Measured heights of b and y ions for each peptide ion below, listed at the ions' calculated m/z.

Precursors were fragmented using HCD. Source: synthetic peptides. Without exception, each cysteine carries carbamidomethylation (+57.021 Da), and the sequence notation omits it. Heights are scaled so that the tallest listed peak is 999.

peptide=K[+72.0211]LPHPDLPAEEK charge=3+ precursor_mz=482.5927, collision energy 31
898.452 999 (y8+)
573.288 581 (y5+)
147.113 450 (y1+)
566.785 348 (y10++)
449.729 252 (y8++)
686.372 245 (y6+)
548.319 222 (b4+)
276.155 204 (y2+)
380.703 162 (b6++)
873.483 149 (b7+)
518.259 134 (y9++)
314.207 120 (b2+)
801.399 113 (y7+)
760.399 102 (b6+)
476.235 97 (y4+)
521.290 71 (b9++)
405.198 68 (y3+)
343.690 63 (y6++)
287.148 52 (y5++)
485.771 41 (b8++)
437.245 39 (b7++)
1041.573 38 (b9+)
411.260 30 (b3+)
1035.510 24 (y9+)
203.103 7 (y3++)

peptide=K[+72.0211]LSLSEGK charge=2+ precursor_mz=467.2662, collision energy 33
620.325 999 (y6+)
733.409 858 (y7+)
147.113 652 (y1+)
204.134 550 (y2+)
420.209 412 (y4+)
401.239 207 (b3+)
333.177 193 (y3+)
314.207 181 (b2+)
533.293 150 (y5+)
394.213 104 (b7++)

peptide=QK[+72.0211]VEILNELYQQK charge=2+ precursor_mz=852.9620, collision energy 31
329.182 999 (b2+)
1035.547 882 (y8+)
566.293 673 (y4+)
922.463 647 (y7+)
1376.742 528 (y11+)
428.250 480 (b3+)
1277.674 476 (y10+)
147.113 456 (y1+)
275.171 379 (y2+)
403.230 348 (y3+)
808.420 323 (y6+)
679.377 319 (y5+)
1148.631 278 (y9+)
557.293 196 (b4+)
670.377 173 (b5+)
513.777 107 (b8++)
570.319 82 (b9++)
897.504 49 (b7+)
1302.694 36 (b10+)
639.340 29 (y10++)
1026.547 20 (b8+)
449.256 13 (b7++)
1576.858 11 (y12+)
783.461 10 (b6+)

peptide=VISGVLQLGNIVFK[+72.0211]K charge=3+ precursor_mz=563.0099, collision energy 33
593.366 999 (y4+)
494.297 888 (y3+)
347.229 656 (y2+)
877.514 632 (y7+)
213.160 421 (b2+)
990.598 413 (y8+)
456.282 407 (b5+)
357.213 393 (b4+)
820.493 216 (y6+)
569.366 197 (b6+)
697.424 193 (b7+)
706.450 184 (y5+)
147.113 125 (y1+)
1118.657 113 (y9+)
981.573 51 (b10+)
1231.741 45 (y10+)
300.192 41 (b3+)
867.530 38 (b9+)
1094.657 29 (b11+)

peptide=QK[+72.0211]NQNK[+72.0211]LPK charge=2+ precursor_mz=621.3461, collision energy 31
244.166 999 (y2+)
147.113 319 (y1+)
286.145 149 (b4++)
913.510 130 (y7+)
671.409 114 (y5+)
329.182 111 (b2+)
443.225 104 (b3+)
557.366 75 (y4+)
685.326 68 (b5+)
548.293 67 (b8++)
357.250 41 (y3+)
343.167 41 (b5++)
998.527 32 (b7+)
1113.626 22 (y8+)
1095.579 20 (b8+)
885.442 11 (b6+)
799.467 8 (y6+)

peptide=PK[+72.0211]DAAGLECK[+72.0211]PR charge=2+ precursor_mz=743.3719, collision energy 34
413.203 999 (b3+)
298.176 701 (b2+)
484.240 513 (b4+)
175.119 429 (y1+)
272.172 270 (y2+)
931.467 261 (y7+)
555.277 149 (b5+)
472.288 96 (y3+)
725.383 74 (b7+)
874.445 35 (y6+)
612.299 33 (b6+)

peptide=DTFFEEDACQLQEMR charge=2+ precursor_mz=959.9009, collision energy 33
1150.498 999 (y9+)
1279.541 918 (y10+)
1408.583 878 (y11+)
1035.471 864 (y8+)
964.434 778 (y7+)
175.119 724 (y1+)
306.159 635 (y2+)
435.202 520 (y3+)
563.261 493 (y4+)
1555.652 437 (y12+)
676.345 415 (y5+)
217.082 373 (b2+)
804.403 356 (y6+)
364.150 338 (b3+)

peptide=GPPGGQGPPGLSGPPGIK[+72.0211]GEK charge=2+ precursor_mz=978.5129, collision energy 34
800.451 999 (y7+)
533.293 343 (y4+)
147.113 316 (y1+)
276.155 198 (y2+)
703.388 93 (y14++)
703.398 93 (y6+)
905.460 92 (b20++)
155.081 86 (b2+)
333.177 83 (y3+)
309.156 71 (b4+)